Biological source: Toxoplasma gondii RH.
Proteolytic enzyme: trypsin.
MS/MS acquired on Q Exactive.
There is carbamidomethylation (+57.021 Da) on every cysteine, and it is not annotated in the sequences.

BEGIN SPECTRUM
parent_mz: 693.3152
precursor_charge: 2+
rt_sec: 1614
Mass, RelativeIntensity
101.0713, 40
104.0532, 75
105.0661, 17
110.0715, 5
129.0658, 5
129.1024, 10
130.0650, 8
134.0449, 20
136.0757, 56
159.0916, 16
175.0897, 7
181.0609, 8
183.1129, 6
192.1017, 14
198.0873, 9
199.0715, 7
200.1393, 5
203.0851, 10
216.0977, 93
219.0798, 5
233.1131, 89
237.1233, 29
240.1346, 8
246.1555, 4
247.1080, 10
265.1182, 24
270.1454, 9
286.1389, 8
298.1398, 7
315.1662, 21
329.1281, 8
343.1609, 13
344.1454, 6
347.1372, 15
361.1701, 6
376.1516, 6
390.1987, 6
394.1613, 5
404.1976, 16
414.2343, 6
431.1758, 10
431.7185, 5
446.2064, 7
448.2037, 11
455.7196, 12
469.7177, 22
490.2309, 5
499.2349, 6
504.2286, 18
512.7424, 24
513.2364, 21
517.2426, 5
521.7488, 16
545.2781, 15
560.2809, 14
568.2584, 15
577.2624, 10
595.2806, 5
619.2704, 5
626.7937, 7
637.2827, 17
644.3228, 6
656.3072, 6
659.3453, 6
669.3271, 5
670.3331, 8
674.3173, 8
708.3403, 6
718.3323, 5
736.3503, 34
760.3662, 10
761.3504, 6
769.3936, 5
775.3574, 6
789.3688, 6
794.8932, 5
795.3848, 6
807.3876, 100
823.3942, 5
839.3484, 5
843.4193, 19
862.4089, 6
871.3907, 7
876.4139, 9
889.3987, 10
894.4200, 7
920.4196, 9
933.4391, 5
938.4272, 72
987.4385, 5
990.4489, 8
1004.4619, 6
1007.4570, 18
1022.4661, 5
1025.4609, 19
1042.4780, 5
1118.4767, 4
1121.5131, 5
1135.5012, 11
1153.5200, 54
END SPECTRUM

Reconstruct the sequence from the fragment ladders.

Neutral mass 1384.616 Da (precursor m/z 693.3152, 2+).

y ladder from the C-terminus, baseline water + proton = 19.018:
y1 134.0449: +115.0271 = D
y2 233.1131: +99.0682 = V
y3 361.1701: +128.0570 = Q
y4 448.2037: +87.0336 = S
y ion 1121.5131: +673.3094 = an unassigned stretch
Intact peptide (MH+) less the final y ion: 264.11 = tentatively T + Y, order unknown

b ladder as read from the N-terminus, with a proton (1.007) as the base:
b2 265.1182: +264.1109 = tentatively T + Y, order unknown
b3 394.1613: +129.0431 = E
b5 637.2827: +243.1214 = tentatively D + K, or R + S, order unknown
b6 736.3503: +99.0676 = V
b7 807.3876: +71.0373 = A
b8 938.4272: +131.0396 = M
b9 1025.4609: +87.0337 = S
b10 1153.5200: +128.0591 = Q
Last b ion to whole peptide (MH+, less water): 214.09 = tentatively D + V, order unknown

What the steps support is <gap 264.1109>E<gap 243.1214>VAMSQVD; they leave the rest open.

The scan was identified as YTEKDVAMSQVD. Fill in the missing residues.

YT weighs 264.111, for the gap of 264.1109.
KD weighs 243.122, for the gap of 243.1214.
Total: 1384.618 Da calculated, 1384.616 Da from the precursor.

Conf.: almost certain
Annotation:
| m/z | ion |
|---|---|
| 807.3876 | b7 |
| 216.0977 | internal SQ |
| 233.1131 | y2 |
| 104.0532 | Imm-M |
| 938.4272 | b8 |
| 136.0757 | Imm-Y |
| 1153.5200 | b10 |
| 101.0713 | Imm-Q |
| 736.3503 | b6 |
| 237.1233 | a2 |
| 265.1182 | b2 |
| 469.7177 | b8++ |
| 315.1662 | internal SQV |
| 513.2364 | b9++ |
| 134.0449 | y1 |
| 1025.4609 | b9 |
| 1007.4570 | b9-H2O |
| 504.2286 | b9-H2O++ |
| 637.2827 | b5 |
| 404.1976 | b7++ |
| 568.2584 | b10-H2O++ |
| 347.1372 | internal MSQ |
| 343.1609 | y3-H2O |
| 448.2037 | y4 |
| 1135.5012 | b10-H2O |
| 247.1080 | b2-H2O |
| 577.2624 | b10++ |
| 431.1758 | y4-NH3 |
| 203.0851 | internal AM |
| 920.4196 | b8-H2O |
| 198.0873 | internal SQ-H2O |
| 286.1389 | internal DVA |
| 329.1281 | internal MSQ-H2O |
| 446.2064 | internal MSQV |
| 175.0897 | internal AM-CO |
| 626.7937 | b11++ |
| 361.1701 | y3 |
| 414.2343 | internal KDVA |
| 376.1516 | b3-H2O |
| 344.1454 | y3-NH3 |
| 619.2704 | b5-H2O |
| 219.0798 | internal MS |
| 394.1613 | b3 |
| 1121.5131 | y10 |